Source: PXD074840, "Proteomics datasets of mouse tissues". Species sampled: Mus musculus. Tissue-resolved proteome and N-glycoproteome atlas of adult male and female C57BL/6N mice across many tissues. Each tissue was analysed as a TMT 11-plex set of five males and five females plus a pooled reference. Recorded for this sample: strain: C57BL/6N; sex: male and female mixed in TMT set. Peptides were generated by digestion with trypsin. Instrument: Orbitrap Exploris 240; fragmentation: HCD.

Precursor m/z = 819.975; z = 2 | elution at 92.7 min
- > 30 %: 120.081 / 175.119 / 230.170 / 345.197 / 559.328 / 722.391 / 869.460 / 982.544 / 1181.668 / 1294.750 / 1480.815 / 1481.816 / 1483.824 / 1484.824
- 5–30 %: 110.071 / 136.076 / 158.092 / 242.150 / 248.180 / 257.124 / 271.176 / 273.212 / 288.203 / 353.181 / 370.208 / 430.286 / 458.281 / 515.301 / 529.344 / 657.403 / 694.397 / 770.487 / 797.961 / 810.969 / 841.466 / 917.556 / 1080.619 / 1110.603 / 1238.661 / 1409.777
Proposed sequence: [+229.1629]-DITYFIQQLLR [secure, 99%]
PTMs: a TMT 6/10/11-plex tag on the N-terminus | Share of listed intensity explained: 72% | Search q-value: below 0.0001 | Residues whose order the peaks leave open: none
Labelled peaks: 120.081 is Imm-F; 136.076 is Imm-Y; 158.092 is y1-NH3; 175.119 is y1; 230.170 is cleaved tag; 242.150 is IQ internal; 257.124 is QQ internal; 271.176 is y2-NH3; 288.203 is y2; 345.197 is b1; 370.208 is IQQ internal; 430.286 is a2; 458.281 is b2; 529.344 is y4; 559.328 is b3; 657.403 is y5; 694.397 is a4; 722.391 is b4; 770.487 is y6; 810.969 is p-H2O++; 841.466 is a5; 869.460 is b5; 917.556 is y7; 982.544 is b6; 1080.619 is y8; 1110.603 is b7; 1181.668 is y9; 1238.661 is b8; 1294.750 is y10